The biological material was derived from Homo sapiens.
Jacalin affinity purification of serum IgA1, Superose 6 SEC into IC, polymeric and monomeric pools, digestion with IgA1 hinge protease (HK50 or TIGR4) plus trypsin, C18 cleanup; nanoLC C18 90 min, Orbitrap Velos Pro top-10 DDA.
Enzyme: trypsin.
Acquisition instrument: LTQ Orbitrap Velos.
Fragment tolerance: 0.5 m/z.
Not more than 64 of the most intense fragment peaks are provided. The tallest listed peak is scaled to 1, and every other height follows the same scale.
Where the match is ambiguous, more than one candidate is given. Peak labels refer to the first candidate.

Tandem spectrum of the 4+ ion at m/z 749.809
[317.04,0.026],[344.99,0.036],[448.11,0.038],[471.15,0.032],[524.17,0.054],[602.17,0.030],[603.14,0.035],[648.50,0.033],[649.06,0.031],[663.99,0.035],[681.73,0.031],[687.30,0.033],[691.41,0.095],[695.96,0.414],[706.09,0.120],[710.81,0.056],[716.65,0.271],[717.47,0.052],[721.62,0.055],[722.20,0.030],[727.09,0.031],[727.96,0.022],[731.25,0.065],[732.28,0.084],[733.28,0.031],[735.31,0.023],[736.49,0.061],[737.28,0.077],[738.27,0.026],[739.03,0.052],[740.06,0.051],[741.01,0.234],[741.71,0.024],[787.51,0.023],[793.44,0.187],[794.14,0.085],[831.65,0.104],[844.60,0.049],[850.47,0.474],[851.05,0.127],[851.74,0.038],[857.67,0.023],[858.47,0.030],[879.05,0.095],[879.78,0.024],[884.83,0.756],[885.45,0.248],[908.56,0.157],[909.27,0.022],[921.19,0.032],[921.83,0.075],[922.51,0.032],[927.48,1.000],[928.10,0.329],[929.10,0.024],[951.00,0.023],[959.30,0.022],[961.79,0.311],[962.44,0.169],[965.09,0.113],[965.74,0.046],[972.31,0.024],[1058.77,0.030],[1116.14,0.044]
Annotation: y18^3 at 706.09; y19^2 at 1116.14; y20^3 at 793.44; y21^3 at 831.65; y22^3 at 850.47; y23^3 at 884.83; y25^3 at 927.48; y26^3 at 961.79; b5 at 448.11; b7-17 at 602.17; y15^2 or y24^3 at 908.56
Candidates, best first:
1. LCGACGNFDGDQTNDWHDSQEKPAMEK (99%)
PTMs: none
Molecular formula: C123H182N36O46S3
Bond coverage: 8 of 26
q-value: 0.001
Protein: IgGFc-binding protein (FCGBP, Q9Y6R7)
Protein positions: 5368-5394
Species: Homo sapiens
Observed mass: 2995.207 Da
Residues the ladder does not order: G3-A4, G10-K27